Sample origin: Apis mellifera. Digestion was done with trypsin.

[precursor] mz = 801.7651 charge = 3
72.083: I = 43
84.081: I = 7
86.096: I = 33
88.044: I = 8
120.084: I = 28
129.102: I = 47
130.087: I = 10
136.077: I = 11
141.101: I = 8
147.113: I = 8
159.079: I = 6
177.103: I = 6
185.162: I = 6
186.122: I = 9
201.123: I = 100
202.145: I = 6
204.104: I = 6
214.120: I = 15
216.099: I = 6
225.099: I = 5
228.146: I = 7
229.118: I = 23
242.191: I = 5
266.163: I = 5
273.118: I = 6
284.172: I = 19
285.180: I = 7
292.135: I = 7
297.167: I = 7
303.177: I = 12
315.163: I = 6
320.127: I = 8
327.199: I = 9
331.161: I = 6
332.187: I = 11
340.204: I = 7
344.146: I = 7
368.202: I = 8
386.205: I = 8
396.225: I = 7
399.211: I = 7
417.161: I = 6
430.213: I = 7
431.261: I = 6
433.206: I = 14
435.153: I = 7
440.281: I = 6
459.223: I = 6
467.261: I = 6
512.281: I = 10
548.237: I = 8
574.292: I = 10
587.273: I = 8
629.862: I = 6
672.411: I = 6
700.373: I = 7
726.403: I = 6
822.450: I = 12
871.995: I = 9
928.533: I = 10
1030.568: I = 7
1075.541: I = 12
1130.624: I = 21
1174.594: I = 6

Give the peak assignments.
147.113: y1
431.261: y4
672.411: y6
1130.624: y10
629.862: y11^2+
822.450: y16^2+
871.995: y17^2+
928.533: y18^2+
1030.568: y20^2+
229.118: b2
344.146: b3
548.237: b5
129.102: y1-H2O
130.087: y1-NH3
315.163: y3-NH3
201.123: a2
159.079: int AS
186.122: int VN-CO
214.120: int VN
216.099: int GAS
242.191: int LK
273.118: int GGAS
320.127: int DGF
327.199: int IVN
433.206: int IDGF
440.281: int VQIV
459.223: int PDFV
700.373: int PDFVQI
72.083: imm. V
84.081: imm. K-NH3
86.096: imm. L/I

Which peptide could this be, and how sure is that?
DIDGFLVGGASLKPDFVQIVNAK (99%)

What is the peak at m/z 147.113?
mz=147.113; ion=y1; description=the last residue (K), charge 1+

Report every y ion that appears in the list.
y1, y4, y6, y10, y11, y16, y17, y18 and y20.